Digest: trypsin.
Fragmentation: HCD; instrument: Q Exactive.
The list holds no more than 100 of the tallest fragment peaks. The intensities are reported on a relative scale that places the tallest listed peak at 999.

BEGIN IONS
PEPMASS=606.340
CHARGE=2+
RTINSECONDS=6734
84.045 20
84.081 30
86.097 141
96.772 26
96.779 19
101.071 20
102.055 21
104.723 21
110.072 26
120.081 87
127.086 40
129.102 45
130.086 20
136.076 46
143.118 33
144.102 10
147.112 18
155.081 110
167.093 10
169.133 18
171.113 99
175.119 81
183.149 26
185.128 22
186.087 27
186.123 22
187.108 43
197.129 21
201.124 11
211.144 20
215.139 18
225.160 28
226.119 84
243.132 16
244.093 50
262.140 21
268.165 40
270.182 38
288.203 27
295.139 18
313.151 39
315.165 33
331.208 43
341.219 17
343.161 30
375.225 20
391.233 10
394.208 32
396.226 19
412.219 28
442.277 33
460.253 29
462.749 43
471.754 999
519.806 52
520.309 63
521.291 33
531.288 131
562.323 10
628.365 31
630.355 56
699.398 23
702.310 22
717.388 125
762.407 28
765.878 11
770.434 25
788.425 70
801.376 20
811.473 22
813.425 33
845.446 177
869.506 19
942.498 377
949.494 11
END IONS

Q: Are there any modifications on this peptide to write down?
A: No, none to report.

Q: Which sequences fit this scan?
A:
#1 LGVPGASVAEGVR: 99%

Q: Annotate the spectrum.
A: 84.045 imm. E-H2O; 86.097 imm. L/I; 102.055 imm. E; 127.086 internal PG-CO; 143.118 a2; 155.081 internal PG; 169.133 internal VP-CO; 171.113 b2; 175.119 y1; 187.108 internal SV; 197.129 internal VP; 226.119 internal PGA; 270.182 b3; 313.151 internal PGAS; 315.165 internal GASV; 331.208 y3; 412.219 internal PGASV; 460.253 y4; 462.749 y10-H2O++; 471.754 y10++; 521.291 y11++; 531.288 y5; 630.355 y6; 717.388 y7; 788.425 y8; 845.446 y9; 942.498 y10

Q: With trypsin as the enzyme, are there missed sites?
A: Missed cleavages: none.

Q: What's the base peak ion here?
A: The annotation at m/z 471.754 is y10++, which stands for the last 10 residues (PGASVAEGVR), charge 2+.

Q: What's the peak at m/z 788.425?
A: What appears at m/z 788.425 is y8, namely the last 8 residues (ASVAEGVR), charge 1+.

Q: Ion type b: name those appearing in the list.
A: b2 and b3.